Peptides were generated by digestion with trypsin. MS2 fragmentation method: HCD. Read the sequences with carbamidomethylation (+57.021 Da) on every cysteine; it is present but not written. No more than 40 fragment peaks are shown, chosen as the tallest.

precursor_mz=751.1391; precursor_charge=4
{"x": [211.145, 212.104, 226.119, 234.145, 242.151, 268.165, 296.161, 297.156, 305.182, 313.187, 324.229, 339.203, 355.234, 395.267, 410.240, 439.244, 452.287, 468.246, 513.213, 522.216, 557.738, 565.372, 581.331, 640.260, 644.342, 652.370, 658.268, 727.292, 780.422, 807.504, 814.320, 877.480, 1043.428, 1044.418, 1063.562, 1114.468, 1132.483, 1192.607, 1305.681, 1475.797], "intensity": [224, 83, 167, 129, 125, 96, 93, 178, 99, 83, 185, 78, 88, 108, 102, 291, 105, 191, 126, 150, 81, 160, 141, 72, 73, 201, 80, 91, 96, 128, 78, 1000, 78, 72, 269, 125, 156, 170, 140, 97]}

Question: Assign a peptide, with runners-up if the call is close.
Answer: QAIDDDSSQTAPILAGLLEWPQALYASK
P(correct): 99%

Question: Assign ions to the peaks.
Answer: 211.145 (internal PI), 226.119 (internal PQ), 234.145 (y2), 242.151 (internal LAG), 296.161 (b3-NH3), 297.156 (internal PQA), 305.182 (y3), 313.187 (b3), 324.229 (internal PIL), 355.234 (internal ILAG), 395.267 (internal APIL), 410.240 (internal PQAL), 439.244 (y8 2+), 452.287 (internal PILAG), 468.246 (y4), 565.372 (internal PILAGL), 581.331 (y5), 640.260 (b6-H2O), 644.342 (y11-H2O 2+), 652.370 (y6), 658.268 (b6), 727.292 (b7-H2O), 780.422 (y7), 814.320 (b8-H2O), 877.480 (y8), 1043.428 (b10-H2O), 1044.418 (b10-NH3), 1063.562 (y9), 1114.468 (b11-H2O), 1132.483 (b11), 1192.607 (y10), 1305.681 (y11), 1475.797 (y13)

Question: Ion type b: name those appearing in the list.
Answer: b3, b6 and b11.